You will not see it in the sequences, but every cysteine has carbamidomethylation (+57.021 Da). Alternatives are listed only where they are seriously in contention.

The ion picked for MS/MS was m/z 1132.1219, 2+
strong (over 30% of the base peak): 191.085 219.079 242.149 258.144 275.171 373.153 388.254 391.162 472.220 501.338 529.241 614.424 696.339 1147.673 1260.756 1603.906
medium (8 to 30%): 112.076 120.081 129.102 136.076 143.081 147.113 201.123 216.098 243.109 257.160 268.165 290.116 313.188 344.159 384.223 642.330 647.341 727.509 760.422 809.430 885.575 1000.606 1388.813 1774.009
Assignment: SMATVGLSQQLFDSALLLLQK, high
Matched intensity: 82% | Bonds covered: 16 of 20 | From protein: BPI fold-containing family B member 2 (BPIFB2, Q8N4F0) | Location: 253-273 | Termini: one end was not made by the enzyme | Order not fixed by the main ion series: S1-M2, G6-L7, S8-Q9, S14-A15
Assigned peaks:
- F immonium, 120.081
- y1-H2O, 129.102
- y1, 147.113
- a2, 191.085
- internal TV, 201.123
- internal SQ, 216.098
- b2, 219.079
- internal QL, 242.149
- y2-H2O, 257.160
- y2-NH3, 258.144
- y2, 275.171
- b3, 290.116
- internal SQQ, 344.159
- b4-H2O, 373.153
- y3, 388.254
- b4, 391.162
- b5-H2O, 472.220
- y4, 501.338
- b6-H2O, 529.241
- y5, 614.424
- b7-H2O, 642.330
- y6, 727.509
- y8, 885.575
- y9, 1000.606
- y10, 1147.673
- y11, 1260.756
- y12, 1388.813
- y14, 1603.906
- y16, 1774.009

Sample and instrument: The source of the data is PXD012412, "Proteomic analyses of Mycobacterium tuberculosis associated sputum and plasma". Species listed for the study: Mycobacterium tuberculosis and Homo sapiens. Experimental condition: extract: FASP tryptic digest. Protein digestion was performed with trypsin. Tandem mass spectra were obtained on Q Exactive by means of HCD fragmentation.